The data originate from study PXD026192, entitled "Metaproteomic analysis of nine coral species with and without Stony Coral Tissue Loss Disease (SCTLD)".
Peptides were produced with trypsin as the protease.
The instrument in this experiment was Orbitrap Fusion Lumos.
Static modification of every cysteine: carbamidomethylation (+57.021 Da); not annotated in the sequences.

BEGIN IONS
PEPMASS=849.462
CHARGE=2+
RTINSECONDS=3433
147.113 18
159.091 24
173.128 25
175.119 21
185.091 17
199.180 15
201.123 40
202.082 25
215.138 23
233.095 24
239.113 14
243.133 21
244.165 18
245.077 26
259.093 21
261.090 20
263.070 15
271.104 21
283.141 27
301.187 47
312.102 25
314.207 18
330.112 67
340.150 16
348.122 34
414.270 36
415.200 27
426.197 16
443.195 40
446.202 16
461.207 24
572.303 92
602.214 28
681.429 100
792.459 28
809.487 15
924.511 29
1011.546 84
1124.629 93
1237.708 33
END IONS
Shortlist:
1) EMSLILSDQPGLLGPK, probability 0.99
Modifications: none
Formula: C75H128N18O24S
Matched intensity: 64%
Bonds covered: 12 of 15
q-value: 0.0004
Observed mass: 1696.909 Da
Labelled peaks:
ion	m/z
y7	681.429
y11	1124.629
y10	1011.546
b3-H2O	330.112
y3	301.187
b4-H2O	443.195
int SL	201.123
y4	414.270
b3	348.122
y12	1237.708
y9	924.511
y8-NH3	792.459
int QPG	283.141
int SL-CO	173.128
b4	461.207
a2	233.095
b2	261.090
y2	244.165
int SLI	314.207
y1	147.113
y8	809.487